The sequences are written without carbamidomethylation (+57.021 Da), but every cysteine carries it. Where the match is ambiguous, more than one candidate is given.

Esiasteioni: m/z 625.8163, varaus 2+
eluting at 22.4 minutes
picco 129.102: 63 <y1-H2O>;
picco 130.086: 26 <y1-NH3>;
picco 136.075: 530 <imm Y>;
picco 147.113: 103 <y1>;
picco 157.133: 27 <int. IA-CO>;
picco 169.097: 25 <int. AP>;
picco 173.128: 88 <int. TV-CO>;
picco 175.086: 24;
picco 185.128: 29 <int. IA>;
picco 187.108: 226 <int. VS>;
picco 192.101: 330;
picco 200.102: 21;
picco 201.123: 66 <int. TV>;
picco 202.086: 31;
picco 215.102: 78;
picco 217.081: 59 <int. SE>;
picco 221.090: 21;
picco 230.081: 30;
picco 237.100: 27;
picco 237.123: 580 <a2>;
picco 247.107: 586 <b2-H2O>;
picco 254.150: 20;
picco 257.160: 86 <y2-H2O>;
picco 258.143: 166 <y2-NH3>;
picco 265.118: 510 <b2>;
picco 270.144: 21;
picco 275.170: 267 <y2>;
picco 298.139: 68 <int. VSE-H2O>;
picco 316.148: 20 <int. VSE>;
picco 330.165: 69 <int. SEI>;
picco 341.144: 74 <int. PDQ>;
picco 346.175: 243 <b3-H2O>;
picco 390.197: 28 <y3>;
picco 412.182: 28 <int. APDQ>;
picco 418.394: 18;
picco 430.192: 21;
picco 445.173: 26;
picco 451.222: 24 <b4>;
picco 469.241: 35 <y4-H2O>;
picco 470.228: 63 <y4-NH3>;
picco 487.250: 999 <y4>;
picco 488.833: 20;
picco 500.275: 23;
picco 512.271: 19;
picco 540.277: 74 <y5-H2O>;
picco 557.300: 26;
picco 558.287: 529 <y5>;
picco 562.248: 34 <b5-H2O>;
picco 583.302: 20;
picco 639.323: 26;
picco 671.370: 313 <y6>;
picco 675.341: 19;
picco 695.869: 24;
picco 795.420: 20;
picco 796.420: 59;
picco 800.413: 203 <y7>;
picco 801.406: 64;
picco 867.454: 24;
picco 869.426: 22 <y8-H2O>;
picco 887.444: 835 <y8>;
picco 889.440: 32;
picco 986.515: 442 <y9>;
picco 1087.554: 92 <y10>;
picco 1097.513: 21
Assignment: YTVSEIAPDQK
Estimated probability: 99%
PTMs: none; Chemical formula: C55H87N13O20; Calculated monoisotopic mass: 1249.6190 Da; Error: -0.8 ppm; Matched intensity: 88%

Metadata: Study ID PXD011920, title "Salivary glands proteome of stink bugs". Recorded for this sample: material: salivary glands (mature females); extract: soluble protein, trypsin digest. Cleavage enzyme: trypsin. Mass spectrometer used: Q Exactive Plus.